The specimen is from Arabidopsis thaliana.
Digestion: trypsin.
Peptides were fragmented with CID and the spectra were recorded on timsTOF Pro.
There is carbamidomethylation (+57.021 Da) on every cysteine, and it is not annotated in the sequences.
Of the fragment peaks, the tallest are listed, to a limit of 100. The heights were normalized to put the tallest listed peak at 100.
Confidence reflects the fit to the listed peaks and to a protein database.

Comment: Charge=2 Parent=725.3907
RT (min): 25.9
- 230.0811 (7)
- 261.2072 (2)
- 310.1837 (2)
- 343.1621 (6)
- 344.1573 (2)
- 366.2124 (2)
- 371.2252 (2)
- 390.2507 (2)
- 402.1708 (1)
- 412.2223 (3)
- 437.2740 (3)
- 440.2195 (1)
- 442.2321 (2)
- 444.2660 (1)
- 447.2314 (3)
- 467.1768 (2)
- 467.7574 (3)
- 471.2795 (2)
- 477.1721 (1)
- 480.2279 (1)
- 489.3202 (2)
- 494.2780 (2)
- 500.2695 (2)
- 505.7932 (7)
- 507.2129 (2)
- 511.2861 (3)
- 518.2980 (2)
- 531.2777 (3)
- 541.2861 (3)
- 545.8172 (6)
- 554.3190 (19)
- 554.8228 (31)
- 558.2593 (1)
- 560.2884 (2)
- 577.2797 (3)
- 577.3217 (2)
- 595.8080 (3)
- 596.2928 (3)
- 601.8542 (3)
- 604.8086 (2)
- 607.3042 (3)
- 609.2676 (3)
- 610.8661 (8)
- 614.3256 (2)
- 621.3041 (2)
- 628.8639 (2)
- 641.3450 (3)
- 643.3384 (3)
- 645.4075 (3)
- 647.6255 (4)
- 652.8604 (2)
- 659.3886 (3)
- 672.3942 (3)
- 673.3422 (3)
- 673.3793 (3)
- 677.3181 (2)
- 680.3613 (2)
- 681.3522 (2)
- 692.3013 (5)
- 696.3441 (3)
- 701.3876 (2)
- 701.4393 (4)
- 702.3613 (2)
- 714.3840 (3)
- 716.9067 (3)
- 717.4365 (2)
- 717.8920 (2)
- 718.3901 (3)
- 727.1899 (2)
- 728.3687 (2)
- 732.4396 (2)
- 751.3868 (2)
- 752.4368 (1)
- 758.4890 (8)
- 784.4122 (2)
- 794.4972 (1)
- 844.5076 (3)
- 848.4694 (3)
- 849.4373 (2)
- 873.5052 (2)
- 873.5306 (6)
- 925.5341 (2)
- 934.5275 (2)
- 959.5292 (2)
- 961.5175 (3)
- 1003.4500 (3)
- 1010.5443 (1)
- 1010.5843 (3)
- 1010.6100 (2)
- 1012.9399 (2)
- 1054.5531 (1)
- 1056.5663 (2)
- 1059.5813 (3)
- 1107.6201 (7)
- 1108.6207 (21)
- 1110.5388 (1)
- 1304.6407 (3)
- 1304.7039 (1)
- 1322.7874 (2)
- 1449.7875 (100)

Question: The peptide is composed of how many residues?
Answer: Residue count: 12.

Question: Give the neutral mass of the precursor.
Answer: 1448.767 Da = 2 × (m/z − 1.00728).

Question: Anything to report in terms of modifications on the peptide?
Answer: No modifications to list.

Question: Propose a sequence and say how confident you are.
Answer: NDIPHDLKQEIK, 99%

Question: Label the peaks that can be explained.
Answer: b2 at 230.0811; b3 at 343.1621; y3-H2O at 371.2252; a4 at 412.2223; b4 at 440.2195; y4-NH3 at 500.2695; y8++ at 505.7932; b9++ at 531.2777; y9++ at 554.3190; b5 at 577.2797; b10++ at 595.8080; y10-H2O++ at 601.8542; y10++ at 610.8661; b11-H2O++ at 643.3384; y5 at 645.4075; b6 at 692.3013; y6 at 758.4890; y7 at 873.5052; y8 at 1010.5443; y9 at 1107.6201; p at 1449.7875

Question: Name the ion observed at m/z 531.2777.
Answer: At m/z 531.2777 the ion is b9++, which denotes the first 9 residues (NDIPHDLKQ), charge 2+.

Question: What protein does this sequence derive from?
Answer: Phosphoglucan, water dikinase, chloroplastic (GWD3, Q6ZY51), residues 373 to 384; number of other genes with the same peptide: 4.